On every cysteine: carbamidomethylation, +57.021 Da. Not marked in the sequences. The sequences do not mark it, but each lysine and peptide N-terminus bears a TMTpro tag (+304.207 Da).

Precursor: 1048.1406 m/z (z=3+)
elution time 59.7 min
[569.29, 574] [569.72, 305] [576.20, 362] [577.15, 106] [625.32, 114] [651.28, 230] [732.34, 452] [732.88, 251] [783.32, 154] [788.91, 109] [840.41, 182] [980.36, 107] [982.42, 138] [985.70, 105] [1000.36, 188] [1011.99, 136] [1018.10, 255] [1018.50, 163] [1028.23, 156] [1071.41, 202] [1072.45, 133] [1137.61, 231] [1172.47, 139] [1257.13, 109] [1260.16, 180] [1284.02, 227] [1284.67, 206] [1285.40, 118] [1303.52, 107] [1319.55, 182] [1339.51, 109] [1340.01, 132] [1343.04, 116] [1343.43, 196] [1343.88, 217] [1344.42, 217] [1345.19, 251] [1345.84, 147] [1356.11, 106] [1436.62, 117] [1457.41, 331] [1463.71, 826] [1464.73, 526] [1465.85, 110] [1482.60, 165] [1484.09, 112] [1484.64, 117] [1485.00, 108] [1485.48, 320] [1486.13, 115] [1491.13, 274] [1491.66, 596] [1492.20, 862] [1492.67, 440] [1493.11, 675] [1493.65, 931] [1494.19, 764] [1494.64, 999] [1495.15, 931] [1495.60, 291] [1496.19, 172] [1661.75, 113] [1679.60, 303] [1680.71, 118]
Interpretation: CCSAGCATFCSLPNDKEGSCPR
Probability correct: 99%
Close rivals: none
Modified residues: only the fixed ones
Molecular formula: C114[13C]14H206N34[15N]4O43S5
Mass error: -1.8 ppm
Bonds covered: 14 of 21
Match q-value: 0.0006
Species: Macaca mulatta
Observed mass: 3141.400 Da
Fragment annotation:
- y7++, 569.29
- y5, 576.20
- y5 isotope, 577.15
- b2, 625.32
- y10++, 732.34
- b4, 783.32
- y11++, 788.91
- b5 or b12++, 840.41
- b6-H2O, 982.42
- b6, 1000.36
- b7, 1071.41
- b7 isotope, 1072.45
- y7, 1137.61
- b8, 1172.47
- b17++, 1284.02
- b18-H2O++, 1303.52
- b9, 1319.55
- y21++, 1340.01
- b19++, 1356.11
- b20++, 1436.62
- y10, 1463.71
- y10 isotope, 1464.73
- b21++, 1484.64
- b12, 1679.60
- b12 isotope, 1680.71

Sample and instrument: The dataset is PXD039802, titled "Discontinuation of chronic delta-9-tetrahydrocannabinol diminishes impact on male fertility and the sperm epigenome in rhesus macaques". Taxon: Macaca mulatta. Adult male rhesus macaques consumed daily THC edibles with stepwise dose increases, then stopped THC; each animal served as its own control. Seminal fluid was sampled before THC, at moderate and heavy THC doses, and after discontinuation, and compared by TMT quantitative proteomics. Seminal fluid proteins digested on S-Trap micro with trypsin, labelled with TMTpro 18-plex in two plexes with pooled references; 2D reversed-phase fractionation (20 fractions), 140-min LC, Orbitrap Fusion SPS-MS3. Recorded for this sample: run type: fraction series; material: seminal fluid; mixed conditions: pre-THC, moderate THC, heavy THC and post-discontinuation samples plus pooled reference. Digestion: trypsin. Spectrometer: Orbitrap Fusion. Expect fragment mass errors of up to 0.5 m/z.